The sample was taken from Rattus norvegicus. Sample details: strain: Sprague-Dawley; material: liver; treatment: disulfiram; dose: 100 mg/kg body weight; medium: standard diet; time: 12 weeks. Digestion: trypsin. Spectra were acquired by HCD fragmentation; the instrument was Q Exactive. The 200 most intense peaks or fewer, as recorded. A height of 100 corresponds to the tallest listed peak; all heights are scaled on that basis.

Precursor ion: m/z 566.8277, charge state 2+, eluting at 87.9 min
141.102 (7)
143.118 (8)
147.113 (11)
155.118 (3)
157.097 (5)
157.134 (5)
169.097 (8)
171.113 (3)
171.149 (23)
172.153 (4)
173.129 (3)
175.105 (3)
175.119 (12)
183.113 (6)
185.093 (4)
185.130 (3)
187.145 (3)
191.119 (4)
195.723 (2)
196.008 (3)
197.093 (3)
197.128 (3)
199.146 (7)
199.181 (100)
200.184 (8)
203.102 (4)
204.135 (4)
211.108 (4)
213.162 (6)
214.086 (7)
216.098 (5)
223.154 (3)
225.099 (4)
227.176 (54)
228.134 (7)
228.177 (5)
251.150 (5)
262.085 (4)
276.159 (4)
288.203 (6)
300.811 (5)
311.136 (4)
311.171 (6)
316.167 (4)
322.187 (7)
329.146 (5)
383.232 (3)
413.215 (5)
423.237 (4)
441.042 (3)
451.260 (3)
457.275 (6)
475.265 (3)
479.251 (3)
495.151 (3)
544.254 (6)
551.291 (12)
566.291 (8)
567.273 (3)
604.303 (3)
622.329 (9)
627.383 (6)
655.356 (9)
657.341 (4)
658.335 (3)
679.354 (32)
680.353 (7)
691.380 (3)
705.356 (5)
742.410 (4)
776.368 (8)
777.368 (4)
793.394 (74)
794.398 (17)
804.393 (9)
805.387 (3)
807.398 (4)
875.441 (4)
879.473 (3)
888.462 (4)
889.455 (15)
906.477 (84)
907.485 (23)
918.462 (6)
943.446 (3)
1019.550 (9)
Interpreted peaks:
175.12	y1
199.18	a2
200.18	a2+i
227.18	b2
228.13	internal LN
228.18	b2+i
322.19	y2
423.24	y3
551.29	y4
622.33	y5
679.35	y6
680.35	y6+i
776.37	y7-NH3
777.37	y7-NH3+i
793.39	y7
794.40	y7+i
888.46	y8-H2O
889.46	y8-NH3
906.48	y8
907.49	y8+i
1019.55	y9
Best match: LLLNGAQTFR
Assignment confidence: 0.99
Not ruled out: none
PTMs: none
Elemental formula: C51H85N15O14
Share of listed intensity explained: 61%
Protein match: Apolipoprotein B-100 (Apob, Q7TMA5)
Location: 786-795
Species: Rattus norvegicus
Observed mass: 1131.641 Da